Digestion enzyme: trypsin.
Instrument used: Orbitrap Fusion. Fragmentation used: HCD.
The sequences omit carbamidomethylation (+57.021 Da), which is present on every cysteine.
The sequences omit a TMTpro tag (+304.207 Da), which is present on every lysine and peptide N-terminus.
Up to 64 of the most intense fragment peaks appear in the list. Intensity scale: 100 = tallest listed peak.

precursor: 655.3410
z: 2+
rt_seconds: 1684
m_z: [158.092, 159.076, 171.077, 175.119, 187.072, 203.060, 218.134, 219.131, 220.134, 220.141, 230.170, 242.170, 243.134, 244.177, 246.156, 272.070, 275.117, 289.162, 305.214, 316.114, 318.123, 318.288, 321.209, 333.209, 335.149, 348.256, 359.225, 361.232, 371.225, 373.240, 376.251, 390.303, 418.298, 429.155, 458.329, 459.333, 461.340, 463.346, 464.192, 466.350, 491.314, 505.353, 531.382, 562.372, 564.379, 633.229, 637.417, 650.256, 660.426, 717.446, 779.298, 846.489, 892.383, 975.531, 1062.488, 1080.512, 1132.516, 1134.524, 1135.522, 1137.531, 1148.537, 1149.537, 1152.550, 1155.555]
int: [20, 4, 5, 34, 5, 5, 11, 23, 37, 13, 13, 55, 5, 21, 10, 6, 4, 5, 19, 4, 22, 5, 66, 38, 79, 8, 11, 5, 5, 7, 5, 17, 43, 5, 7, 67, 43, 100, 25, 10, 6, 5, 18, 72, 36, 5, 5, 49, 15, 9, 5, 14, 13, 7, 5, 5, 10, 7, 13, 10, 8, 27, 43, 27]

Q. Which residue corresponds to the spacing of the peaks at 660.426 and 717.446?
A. Peak-to-peak difference 57.020; matches glycine (G), residue mass 57.021.

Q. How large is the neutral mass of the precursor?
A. 1308.667 Da, where the mass equals 2 times (m/z − 1.00728).

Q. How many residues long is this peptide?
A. 8 amino acid residues.

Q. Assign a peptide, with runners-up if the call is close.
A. LLEGEECR 0.99

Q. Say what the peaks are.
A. 175.119 (y1) | 335.149 (y2) | 464.192 (y3) | 650.256 (y5) | 779.298 (y6) | 892.383 (y7) | 418.298 (b1) | 531.382 (b2) | 660.426 (b3) | 717.446 (b4) | 846.489 (b5) | 975.531 (b6) | 158.092 (y1-NH3) | 318.123 (y2-NH3) | 633.229 (y5-NH3) | 390.303 (a1) | 316.114 (internal EGE) | 305.214 (intact tag)

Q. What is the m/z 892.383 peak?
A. m/z 892.383 represents y7, namely the last 7 residues (LEGEECR), charge 1+.

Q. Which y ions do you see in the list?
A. y1, y2, y3, y5, y6 and y7.

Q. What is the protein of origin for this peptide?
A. Keratin, type II cytoskeletal 73 (Krt73, Q6IG03), residues 436 to 443; the same sequence is also encoded elsewhere (other genes: 16).

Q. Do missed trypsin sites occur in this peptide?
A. No missed cleavages.